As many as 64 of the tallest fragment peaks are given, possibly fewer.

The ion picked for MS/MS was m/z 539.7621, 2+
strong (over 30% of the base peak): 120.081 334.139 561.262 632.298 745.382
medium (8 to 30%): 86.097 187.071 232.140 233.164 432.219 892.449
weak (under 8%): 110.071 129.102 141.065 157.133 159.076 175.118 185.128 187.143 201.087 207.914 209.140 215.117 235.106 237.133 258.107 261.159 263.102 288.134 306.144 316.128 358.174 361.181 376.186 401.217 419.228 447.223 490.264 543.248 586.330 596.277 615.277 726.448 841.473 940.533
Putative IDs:
1) ADFLAEAEGR (prob. 99%)
Mods: none
Formula: C46H71N13O17
Calculated monoisotopic mass: 1077.5091 Da
Bond coverage: 8 of 9
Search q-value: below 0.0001
Taxon: Amycolatopsis mediterranei
Fragment ions: y1+ (175.118); y2+ (232.140); y3+ (361.181); y4+ (432.219); y5+ (561.262); y6+ (632.298); y7+ (745.382); y8+ (892.449); b2+ (187.071); b3+ (334.139); b4+ (447.223); y5-H2O+ (543.248); y6-NH3+ (615.277); b3-H2O+ (316.128); a2+ (159.076); a3+ (306.144); a4+ (419.228); internal LA-CO (157.133); internal LA (185.128); internal AE (201.087); internal FL-CO (233.164); internal DF-CO (235.106); internal AEG (258.107); internal FL (261.159); internal DF (263.102); internal DFL (376.186); imm. L/I (86.097); imm. F (120.081)

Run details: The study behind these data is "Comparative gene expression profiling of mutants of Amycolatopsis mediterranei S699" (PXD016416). The biological source of the sample is Amycolatopsis mediterranei S699. Experimental condition: material: cells. The protease used was trypsin. Spectrometer: Q Exactive.